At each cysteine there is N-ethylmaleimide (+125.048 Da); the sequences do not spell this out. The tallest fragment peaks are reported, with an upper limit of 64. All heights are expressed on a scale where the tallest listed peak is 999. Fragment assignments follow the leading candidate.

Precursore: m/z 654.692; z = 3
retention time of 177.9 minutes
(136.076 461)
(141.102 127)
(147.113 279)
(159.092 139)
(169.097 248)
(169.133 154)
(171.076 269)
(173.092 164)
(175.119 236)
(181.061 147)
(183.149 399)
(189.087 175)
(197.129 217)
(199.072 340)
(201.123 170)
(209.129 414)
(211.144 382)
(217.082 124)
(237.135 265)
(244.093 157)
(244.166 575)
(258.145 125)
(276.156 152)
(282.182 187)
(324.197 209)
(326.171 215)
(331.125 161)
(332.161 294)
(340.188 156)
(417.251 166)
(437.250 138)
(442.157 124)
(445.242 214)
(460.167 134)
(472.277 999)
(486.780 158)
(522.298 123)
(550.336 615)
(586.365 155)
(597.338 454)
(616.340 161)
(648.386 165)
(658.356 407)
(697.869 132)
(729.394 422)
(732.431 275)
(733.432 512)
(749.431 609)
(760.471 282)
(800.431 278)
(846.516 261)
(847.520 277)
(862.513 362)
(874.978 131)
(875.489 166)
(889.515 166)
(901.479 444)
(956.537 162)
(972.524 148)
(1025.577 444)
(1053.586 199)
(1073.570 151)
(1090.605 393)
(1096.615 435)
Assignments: 472.28 = y4; 550.34 = b5; 901.48 = y8; 729.39 = y6; 658.36 = y5; 760.47 = b7; 147.11 = y1; 800.43 = y7; 237.14 = b2; 326.17 = int(PVE); 324.20 = b6++; 889.52 = b8; 486.78 = b9-H2O++; 340.19 = int(PLE); 276.16 = y2; 1073.57 = y10; 972.52 = y9; 159.09 = imm. W; 437.25 = b4; 697.87 = y13-H2O++; 258.15 = y2-H2O; 522.30 = b10-H2O++
Top hit: VHSILPLETATAAWPVEK, probability 0.99
Monoisotopic mass: 1961.0622 Da; Cleavages seen: 14 of 17; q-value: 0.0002; Protein match: Nucleolar protein 6 (Mat89Ba, Q8IH00); Taxon: Drosophila melanogaster
Probably mixed in: LPAYLTVQFVR, 2+, precursor 653.88. Ions: 175.12 = y1; 211.14 = b2; 282.18 = b3; 445.24 = b4; 648.39 = y5; 749.43 = y6; 862.51 = y7; 1025.58 = y8; 1096.62 = y9

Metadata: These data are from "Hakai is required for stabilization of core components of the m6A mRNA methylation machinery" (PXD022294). This one is from Drosophila melanogaster. Conditions of this sample: strain: S2R+; material: cells; genotype: control knockdown (lacZ dsRNA). The peptides result from digestion with trypsin. Fragmentation: HCD; instrument: Q Exactive Plus.